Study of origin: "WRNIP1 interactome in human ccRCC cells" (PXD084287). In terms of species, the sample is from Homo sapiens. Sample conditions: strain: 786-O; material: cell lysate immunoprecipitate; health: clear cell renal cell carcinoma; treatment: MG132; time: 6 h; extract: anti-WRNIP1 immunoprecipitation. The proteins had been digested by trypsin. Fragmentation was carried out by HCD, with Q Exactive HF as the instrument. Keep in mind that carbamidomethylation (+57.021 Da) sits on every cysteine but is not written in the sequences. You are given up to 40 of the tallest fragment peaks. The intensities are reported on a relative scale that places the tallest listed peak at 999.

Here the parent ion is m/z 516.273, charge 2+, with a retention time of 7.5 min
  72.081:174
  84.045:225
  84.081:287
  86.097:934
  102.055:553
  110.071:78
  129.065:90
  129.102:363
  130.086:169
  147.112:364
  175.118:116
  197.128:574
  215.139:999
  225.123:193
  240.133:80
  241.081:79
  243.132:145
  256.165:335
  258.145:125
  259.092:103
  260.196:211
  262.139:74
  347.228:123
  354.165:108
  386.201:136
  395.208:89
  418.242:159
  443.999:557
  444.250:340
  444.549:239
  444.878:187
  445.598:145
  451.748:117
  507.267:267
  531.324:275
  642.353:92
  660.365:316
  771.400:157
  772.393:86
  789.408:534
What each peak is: {"147.11": "y1 +K", "262.14": "y2 +D", "418.24": "y3 +R", "531.32": "y4 +L", "660.37": "y5 +E", "789.41": "y6 +E", "395.21": "y6^2", "451.75": "y7^2 +L", "243.13": "b2 +EL", "129.10": "y1-18", "130.09": "y1-17", "642.35": "y5-18", "771.40": "y6-18", "386.20": "y6-18^2", "225.12": "b2-18", "354.17": "b3-18", "102.06": "a1", "215.14": "a2", "507.27": "precursor-18^2", "241.08": "int EE-18", "259.09": "int EE", "84.05": "imm. E-18", "84.08": "imm. K-17", "86.10": "imm. L/I"}
First choice: ELEELRDK (secure, 99%)
Modified residues: none | Molecular formula: C43H74N12O17 | Calculated mass: 1030.5295 Da | Intensity explained: 66% | Bonds covered: 7 of 7 | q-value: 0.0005 | Source protein: Nuclear mitotic apparatus protein 1 (NUMA1, Q14980) | Species: Homo sapiens | Neutral mass: 1030.531 Da | Stretches of unproven order: none